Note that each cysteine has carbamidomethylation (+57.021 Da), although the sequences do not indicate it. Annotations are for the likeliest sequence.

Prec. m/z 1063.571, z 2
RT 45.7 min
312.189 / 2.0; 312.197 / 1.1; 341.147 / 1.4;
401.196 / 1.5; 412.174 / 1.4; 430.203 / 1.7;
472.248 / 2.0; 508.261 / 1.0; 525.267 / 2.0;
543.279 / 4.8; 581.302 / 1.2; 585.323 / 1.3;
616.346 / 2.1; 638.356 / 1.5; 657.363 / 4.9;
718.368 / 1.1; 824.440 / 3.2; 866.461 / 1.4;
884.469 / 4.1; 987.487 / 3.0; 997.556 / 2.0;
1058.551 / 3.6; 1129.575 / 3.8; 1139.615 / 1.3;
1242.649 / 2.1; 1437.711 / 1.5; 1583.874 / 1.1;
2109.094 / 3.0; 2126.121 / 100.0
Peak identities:
616.346 → y(5)
824.440 → y(7) +AH
987.487 → y(8) +Y
1058.551 → y(9) +A
1129.575 → y(10) +A
1242.649 → y(11) +I
1583.874 → y(14) +LLD
401.196 → b(4)
472.248 → b(5) +A
543.279 → b(6) +A
884.469 → b(9) +LLD
997.556 → b(10) +I
1139.615 → b(12) +AA
525.267 → b(6)-H2O
638.356 → b(7)-H2O
866.461 → b(9)-H2O
2126.121 → prec
Putative peptide: TALDAALLDIAAYAHEQALR (confidence 90%)
Calculated mass: 2125.1168 Da
Explained intensity: 87%
Protein: Histidine phosphotransferase ShpA (shpA, A0A0H3C8T5)
Location: 89-108
Protein's organism: Caulobacter vibrioides
Observed mass: 2125.127 Da

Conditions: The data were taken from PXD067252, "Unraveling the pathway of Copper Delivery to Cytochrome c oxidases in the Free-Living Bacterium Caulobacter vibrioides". Sample source (organism): Caulobacter vibrioides NA1000. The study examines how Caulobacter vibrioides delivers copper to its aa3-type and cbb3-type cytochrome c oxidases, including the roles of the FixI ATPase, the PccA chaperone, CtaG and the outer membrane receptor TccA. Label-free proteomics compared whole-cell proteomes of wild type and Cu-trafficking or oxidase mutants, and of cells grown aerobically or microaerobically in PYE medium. Sample conditions: strain: NA1000; material: whole cells. Protease used: trypsin. Spectra from timsTOF Pro.